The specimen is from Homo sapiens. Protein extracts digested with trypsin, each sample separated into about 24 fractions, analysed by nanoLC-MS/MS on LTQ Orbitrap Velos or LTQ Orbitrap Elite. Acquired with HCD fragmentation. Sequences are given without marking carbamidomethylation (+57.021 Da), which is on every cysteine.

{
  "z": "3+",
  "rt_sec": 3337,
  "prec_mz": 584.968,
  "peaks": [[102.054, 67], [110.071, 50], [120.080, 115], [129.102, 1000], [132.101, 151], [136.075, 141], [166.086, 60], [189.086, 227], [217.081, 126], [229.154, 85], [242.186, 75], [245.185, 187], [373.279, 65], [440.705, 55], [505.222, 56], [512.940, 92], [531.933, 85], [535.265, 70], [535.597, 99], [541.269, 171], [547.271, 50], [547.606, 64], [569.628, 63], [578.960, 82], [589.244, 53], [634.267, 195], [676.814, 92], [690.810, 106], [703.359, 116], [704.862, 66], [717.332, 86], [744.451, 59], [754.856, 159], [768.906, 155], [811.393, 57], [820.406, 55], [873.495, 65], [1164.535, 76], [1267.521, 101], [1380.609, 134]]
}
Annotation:
y1 132.101
y2 245.185
y3 373.279
y6 744.451
y7 873.495
y11(2+) 704.862
y12(2+) 768.906
y12(3+) 512.940
b2 217.081
b5 589.244
b6 717.332
b7(2+) 440.705
b8(2+) 505.222
b10 1267.521
b10(2+) 634.267
b11 1380.609
b11(2+) 690.810
b12(2+) 754.856
b13(2+) 811.393
a2 189.086
p-18(3+) 578.960
int IK 242.186
imm(E) 102.054
imm(Y) 136.075
Suggested sequence: SEKEDKYEEEIKLL
Reliability: 99%
Also possible: none
Mods: none
Monoisotopic mass: 1751.8829 Da
Bond coverage: 10 of 13
Protein match: Tropomyosin alpha-4 chain (TPM4, P67936)
Protein positions: 179-192
Species: Homo sapiens
Neutral mass: 1751.882 Da
Order taken from the database: S1-E2, E4-D5